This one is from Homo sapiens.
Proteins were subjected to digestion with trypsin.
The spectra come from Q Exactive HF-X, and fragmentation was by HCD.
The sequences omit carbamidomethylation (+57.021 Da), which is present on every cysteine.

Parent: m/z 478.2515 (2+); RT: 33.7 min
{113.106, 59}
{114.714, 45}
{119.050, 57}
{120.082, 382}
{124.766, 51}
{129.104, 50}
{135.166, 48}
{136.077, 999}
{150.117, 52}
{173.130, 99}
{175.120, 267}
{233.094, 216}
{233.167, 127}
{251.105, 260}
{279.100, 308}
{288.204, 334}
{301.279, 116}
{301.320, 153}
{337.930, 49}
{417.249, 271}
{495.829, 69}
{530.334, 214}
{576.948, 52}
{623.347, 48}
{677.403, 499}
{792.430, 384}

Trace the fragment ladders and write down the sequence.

The precursor's neutral mass is 954.488 Da, given m/z 478.2515 and charge 2+.

With water plus a proton (19.018) as the starting point, the y ladder from the C-terminus reads:
y1 175.120: +156.102 = R
y2 288.204: +113.084 = L/I
y3 417.249: +129.045 = E
y4 530.334: +113.085 = L/I
y5 677.403: +147.069 = F
y6 792.430: +115.027 = D
Delta (MH+ - last y): 163.07 = Y

So the match is YDFIEIR, and its mass works out to 954.481 Da. Caveat: nothing in these steps tells L from I.

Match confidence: 99%
Peak labels: 136.077 imm Y, 677.403 y5, 792.430 y6, 120.082 imm F, 288.204 y2, 279.100 b2, 417.249 y3, 175.120 y1, 251.105 a2, 530.334 y4